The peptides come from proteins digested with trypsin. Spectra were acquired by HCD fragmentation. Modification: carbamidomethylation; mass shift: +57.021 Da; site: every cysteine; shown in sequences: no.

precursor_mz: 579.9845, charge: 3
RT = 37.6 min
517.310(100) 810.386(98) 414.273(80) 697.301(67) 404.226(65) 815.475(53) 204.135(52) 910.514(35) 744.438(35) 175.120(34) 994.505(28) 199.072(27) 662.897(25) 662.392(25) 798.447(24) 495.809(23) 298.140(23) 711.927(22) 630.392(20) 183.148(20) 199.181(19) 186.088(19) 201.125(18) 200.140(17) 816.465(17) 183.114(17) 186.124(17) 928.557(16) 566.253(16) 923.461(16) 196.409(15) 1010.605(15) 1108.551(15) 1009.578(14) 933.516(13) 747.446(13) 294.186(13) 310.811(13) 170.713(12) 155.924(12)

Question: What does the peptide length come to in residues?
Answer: Its length is 15 residues.

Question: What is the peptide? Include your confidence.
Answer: {"LEHADMLIANILTQR": 0.99}

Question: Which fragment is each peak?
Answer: y1+ 175.120, y3+ 404.226, y4+ 517.310, y5+ 630.392, y6+ 744.438, y7+ 815.475, y8+ 928.557, b5+ 566.253, b6+ 697.301, b7+ 810.386, b8+ 923.461, b9+ 994.505, b10+ 1108.551, y7-NH3+ 798.447, internal-AN 186.088

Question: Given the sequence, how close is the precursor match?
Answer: The calculated m/z is 579.9821, so the error is +4.2 ppm.